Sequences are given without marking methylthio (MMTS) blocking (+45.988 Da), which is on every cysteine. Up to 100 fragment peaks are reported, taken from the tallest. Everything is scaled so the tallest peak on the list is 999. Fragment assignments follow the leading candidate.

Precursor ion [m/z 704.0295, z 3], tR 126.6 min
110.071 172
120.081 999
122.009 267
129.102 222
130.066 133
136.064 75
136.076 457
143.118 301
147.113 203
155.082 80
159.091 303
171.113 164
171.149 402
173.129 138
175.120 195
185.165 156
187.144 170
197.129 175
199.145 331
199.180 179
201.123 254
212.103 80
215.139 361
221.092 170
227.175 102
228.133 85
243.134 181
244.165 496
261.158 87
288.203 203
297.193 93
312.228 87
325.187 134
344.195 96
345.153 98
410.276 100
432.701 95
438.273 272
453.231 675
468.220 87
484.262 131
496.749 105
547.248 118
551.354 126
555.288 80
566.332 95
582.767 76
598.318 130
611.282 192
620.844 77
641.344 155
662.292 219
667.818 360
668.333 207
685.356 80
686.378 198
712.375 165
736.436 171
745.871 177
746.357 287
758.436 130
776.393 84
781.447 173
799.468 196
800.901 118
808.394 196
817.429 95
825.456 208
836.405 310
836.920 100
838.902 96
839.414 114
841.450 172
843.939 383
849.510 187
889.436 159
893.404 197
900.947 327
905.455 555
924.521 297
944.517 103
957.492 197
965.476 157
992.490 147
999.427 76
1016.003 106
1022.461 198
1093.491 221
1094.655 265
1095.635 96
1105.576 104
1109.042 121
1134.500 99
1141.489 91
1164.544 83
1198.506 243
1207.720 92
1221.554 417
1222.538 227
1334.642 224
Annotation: {"147.113": "y1", "244.165": "y2", "808.394": "y7", "905.455": "y8", "453.231": "y8 2+", "992.490": "y9", "496.749": "y9 2+", "1141.489": "y10", "1198.506": "y11", "215.139": "b2", "686.378": "b7", "799.468": "b8", "129.102": "y1-H2O", "1134.500": "y11-CH4SO", "197.129": "b2-H2O", "344.195": "b3-H2O", "555.288": "b6-H2O", "187.144": "a2", "212.103": "internal PGG", "228.133": "internal GGL", "325.187": "internal PGGL", "438.273": "internal PGGLL", "551.354": "internal PGGLLI", "662.292": "internal PGFM(ox)NV", "120.081": "imm(F)"}
Proposed peptides:
#1 LTFPGGLLIGCSPGFM(ox)NVPK [90%]
Mods: oxidation on M16 | Formula: C96H152N22O25S3 | Calculated mass: 2109.0461 Da | Error: +9.7 ppm | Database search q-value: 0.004 | Source protein: Electron transfer flavoprotein-ubiquinone oxidoreductase, mitochondrial (Etfdh, Q6UPE1) | Measured neutral mass: 2109.067 Da
Apparently also in the isolation window: VVIEACDELGIVLAHTDLR/3 at m/z 704.70, with y1 175.120, b2 199.145, y2 288.203, b3 312.228, y6 712.375, y7 825.456, y8 924.521, y11 1207.720

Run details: Derived from Rattus norvegicus. Experimental condition: strain: BXH6 recombinant inbred; material: liver; genotype: Tuft1 nonsense mutant. The protease used was trypsin. How were the spectra acquired? On Orbitrap Exploris 480, using HCD.